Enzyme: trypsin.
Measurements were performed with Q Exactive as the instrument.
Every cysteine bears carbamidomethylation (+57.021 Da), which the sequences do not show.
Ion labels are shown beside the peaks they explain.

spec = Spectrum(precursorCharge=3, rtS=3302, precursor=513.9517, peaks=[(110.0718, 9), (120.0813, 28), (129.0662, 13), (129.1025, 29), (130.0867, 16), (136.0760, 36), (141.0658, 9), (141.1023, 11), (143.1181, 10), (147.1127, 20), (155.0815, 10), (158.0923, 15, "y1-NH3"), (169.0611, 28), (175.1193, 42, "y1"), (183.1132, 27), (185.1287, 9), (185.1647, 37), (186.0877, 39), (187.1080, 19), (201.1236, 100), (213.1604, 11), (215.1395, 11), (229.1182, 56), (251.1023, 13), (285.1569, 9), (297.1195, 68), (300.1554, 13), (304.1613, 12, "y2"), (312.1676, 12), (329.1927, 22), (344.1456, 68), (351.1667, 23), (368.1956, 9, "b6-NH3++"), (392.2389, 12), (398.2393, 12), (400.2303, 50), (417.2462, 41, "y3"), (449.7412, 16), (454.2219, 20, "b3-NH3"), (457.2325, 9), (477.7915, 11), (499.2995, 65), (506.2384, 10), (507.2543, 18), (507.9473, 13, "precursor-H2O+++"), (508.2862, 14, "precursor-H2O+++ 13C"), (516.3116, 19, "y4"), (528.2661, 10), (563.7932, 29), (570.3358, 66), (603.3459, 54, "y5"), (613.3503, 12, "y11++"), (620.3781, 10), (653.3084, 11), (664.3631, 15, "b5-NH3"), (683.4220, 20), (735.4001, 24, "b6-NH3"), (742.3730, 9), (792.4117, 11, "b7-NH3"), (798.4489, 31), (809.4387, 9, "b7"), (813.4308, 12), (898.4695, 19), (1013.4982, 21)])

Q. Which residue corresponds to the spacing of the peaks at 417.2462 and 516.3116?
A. Spacing 99.0654 -> valine (V), residue mass 99.0684.

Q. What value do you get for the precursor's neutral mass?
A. 1538.833 Da. Working: subtract the proton mass 1.00728 from the m/z, then multiply by 3.

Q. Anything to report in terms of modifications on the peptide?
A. The answer is no.

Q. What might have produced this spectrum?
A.
1) QWRPLAGQSVLER [0.99]

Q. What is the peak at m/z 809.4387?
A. It is b7 at m/z 809.4387: the first 7 residues (QWRPLAG), charge 1+.

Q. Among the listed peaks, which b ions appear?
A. b7.